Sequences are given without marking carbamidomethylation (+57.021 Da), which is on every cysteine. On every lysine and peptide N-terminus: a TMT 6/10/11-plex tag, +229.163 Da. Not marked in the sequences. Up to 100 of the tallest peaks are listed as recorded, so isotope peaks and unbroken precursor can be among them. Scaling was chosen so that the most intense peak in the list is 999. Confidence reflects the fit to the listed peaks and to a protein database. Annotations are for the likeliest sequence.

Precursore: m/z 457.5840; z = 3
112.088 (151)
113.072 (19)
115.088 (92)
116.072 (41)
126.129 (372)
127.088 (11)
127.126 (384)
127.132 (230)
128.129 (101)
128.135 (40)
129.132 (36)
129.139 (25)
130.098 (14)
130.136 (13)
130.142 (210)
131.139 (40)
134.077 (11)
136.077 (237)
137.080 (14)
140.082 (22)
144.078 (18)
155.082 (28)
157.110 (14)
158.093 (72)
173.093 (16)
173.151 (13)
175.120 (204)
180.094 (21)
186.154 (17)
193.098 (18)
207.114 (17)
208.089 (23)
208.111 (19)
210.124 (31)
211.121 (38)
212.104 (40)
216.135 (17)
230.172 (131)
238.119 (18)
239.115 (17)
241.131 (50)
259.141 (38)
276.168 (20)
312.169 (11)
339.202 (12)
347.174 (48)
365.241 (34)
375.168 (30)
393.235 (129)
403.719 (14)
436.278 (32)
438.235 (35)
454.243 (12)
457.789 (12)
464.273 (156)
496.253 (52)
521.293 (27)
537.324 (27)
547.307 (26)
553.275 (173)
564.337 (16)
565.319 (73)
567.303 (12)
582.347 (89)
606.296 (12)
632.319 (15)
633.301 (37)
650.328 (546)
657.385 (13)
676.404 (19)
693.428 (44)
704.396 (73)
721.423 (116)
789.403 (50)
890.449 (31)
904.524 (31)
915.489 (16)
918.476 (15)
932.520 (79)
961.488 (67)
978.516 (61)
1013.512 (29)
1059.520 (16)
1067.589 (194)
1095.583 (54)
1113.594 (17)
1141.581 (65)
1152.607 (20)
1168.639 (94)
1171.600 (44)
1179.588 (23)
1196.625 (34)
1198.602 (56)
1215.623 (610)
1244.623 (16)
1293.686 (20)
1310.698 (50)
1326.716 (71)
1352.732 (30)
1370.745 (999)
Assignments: 1370.745 [precursor]; 650.328 [y6]; 127.126 [tag reporter]; 126.129 [tag reporter]; 136.077 [imm Y]; 127.132 [tag reporter]; 130.142 [tag reporter]; 175.120 [y1]; 1067.589 [a8]; 553.275 [y5]; 464.273 [b2]; 112.088 [imm R-NH3]; 230.172 [tag ion]; 393.235 [b1]; 721.423 [b4]; 128.129 [tag reporter]; 1168.639 [a9]; 932.520 [b7]; 565.319 [b3]; 704.396 [b4-NH3]; 158.093 [y1-NH3]; 961.488 [y9-NH3]; 978.516 [y9]; 1095.583 [b8]; 496.253 [y4]; 789.403 [y7-NH3]; 693.428 [a4]; 212.104 [PGG internal]; 128.135 [tag reporter]; 131.139 [tag reporter]; 259.141 [y2-NH3]; 633.301 [y6-NH3]; 129.132 [tag reporter]; 365.241 [a1]; 1196.625 [b9]; 436.278 [a2]; 904.524 [a7]; 890.449 [y8-NH3]; 375.168 [PGGY internal]; 155.082 [PG internal]; 537.324 [a3]; 547.307 [b3-H2O]; 129.139 [tag reporter]; 276.168 [y2]; 915.489 [b7-NH3]; 173.093 [AT internal]; 632.319 [y6-H2O]; 137.080 [imm Y isotope]; 403.719 [y7++]; 157.110 [y1-H2O]; 130.136 [tag reporter]; 454.243 [y8++]; 127.088 [PG-CO internal]
Best match: YATRPGGYTR, probability 99%
PTMs: only the fixed ones
Mass error: -0.3 ppm
Backbone bonds with an ion: 9 of 9
Neutral mass: 1369.730 Da

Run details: The sample was obtained from Cupriavidus necator H16. Sample details: strain: H16; material: cells. Enzymatic digestion was performed using trypsin. Source instrument: Q Exactive. Where isotope peaks gave a fragment's charge, it was converted to its singly charged m/z.